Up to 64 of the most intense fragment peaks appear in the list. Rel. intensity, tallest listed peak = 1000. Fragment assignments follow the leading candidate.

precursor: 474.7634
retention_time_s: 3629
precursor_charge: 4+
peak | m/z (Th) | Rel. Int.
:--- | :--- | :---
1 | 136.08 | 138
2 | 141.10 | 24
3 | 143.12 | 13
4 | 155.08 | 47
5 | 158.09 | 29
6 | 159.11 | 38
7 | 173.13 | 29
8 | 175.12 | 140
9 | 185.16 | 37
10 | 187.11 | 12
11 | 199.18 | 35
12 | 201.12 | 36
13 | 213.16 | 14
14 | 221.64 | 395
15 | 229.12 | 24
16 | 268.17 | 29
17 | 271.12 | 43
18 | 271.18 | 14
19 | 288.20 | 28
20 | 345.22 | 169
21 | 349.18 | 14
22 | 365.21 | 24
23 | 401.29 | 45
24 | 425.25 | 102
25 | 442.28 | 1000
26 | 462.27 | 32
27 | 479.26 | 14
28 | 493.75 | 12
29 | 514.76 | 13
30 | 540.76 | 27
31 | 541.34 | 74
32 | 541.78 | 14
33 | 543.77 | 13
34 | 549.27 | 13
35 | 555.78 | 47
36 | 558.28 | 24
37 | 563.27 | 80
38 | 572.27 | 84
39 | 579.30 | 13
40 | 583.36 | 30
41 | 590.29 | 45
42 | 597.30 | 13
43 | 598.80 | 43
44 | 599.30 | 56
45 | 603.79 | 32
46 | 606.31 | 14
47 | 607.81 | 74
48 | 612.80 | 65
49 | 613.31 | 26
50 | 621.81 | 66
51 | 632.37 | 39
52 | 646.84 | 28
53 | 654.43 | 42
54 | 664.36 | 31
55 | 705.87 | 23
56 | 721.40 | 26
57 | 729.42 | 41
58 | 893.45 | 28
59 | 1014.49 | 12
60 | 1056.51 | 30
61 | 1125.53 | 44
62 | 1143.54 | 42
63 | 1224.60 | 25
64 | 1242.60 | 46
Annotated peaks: 175.12 y1 +R, 288.20 y2 +L, 345.22 y3 +G, 442.28 y4 +P, 221.64 y4^2, 541.34 y5 +V, 271.18 y5^2, 654.43 y6 +L, 229.12 b2 +ID, 479.26 b4 +LH, 721.40 b5 +K(gg), 893.45 b7 +GD, 1056.51 b8 +Y, 1143.54 b9 +S, 572.27 b9^2, 1242.60 b10 +V, 621.81 b10^2, 158.09 y1-NH3, 425.25 y4-NH3, 1125.53 b9-H2O, 563.27 b9-H2O^2, 1224.60 b10-H2O, 612.80 b10-H2O^2, 201.12 a2, 155.08 PG internal, 159.11 SV-CO internal, 185.16 VL-CO internal, 187.11 SV internal, 213.16 VL internal, 268.17 PGL internal, 136.08 Imm-Y
Rank 1: IDLHK(gg)GDYSVLVPGLR
Assignment confidence: 0.99
Formula: C85H138N24O25
Mass error: -1.1 ppm
Intensity explained: 76%
Bonds covered: 12 of 15
Source protein: Prolow-density lipoprotein receptor-related protein 1 (Lrp1, Q91ZX7)
Location: 1283-1298
Taxon: Mus musculus

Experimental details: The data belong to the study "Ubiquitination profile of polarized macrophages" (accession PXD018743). The biological source of the sample is Mus musculus. Conditions of this sample: material: macrophages; treatment: vehicle (PBS); extract: K-ε-GG ubiquitin remnant peptide enrichment. The proteins were cleaved with trypsin. Instrument: Q Exactive (fragmentation by HCD).